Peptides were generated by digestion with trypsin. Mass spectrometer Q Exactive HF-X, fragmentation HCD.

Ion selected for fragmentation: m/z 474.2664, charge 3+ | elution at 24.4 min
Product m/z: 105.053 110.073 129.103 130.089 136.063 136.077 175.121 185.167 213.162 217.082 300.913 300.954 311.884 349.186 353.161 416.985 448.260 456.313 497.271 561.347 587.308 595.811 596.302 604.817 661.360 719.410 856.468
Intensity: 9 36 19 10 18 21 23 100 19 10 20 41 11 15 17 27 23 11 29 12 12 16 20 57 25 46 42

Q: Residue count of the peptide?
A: The peptide is 13 residues long.

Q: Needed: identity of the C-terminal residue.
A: Arginine, symbol R.

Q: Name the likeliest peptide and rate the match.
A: VITNHHSAIVSSR (99%)

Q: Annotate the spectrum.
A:
* 110.07 = immonium H
* 175.12 = y1
* 185.17 = a2
* 213.16 = b2
* 349.19 = y3
* 353.16 = int. TNH
* 448.26 = y4
* 497.27 = y9^2
* 561.35 = y5
* 595.81 = y11-H2O^2
* 596.30 = y11-NH3^2
* 604.82 = y11^2
* 661.36 = y12^2
* 719.41 = y7
* 856.47 = y8

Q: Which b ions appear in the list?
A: b2.

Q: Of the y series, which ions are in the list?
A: y1, y3, y4, y5, y7, y8, y9, y11 and y12.

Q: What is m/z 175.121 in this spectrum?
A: Identity of m/z 175.121: y1 - the last residue (R), charge 1+.

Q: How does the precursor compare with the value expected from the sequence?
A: Calc. m/z 474.2600, error +13.4 ppm.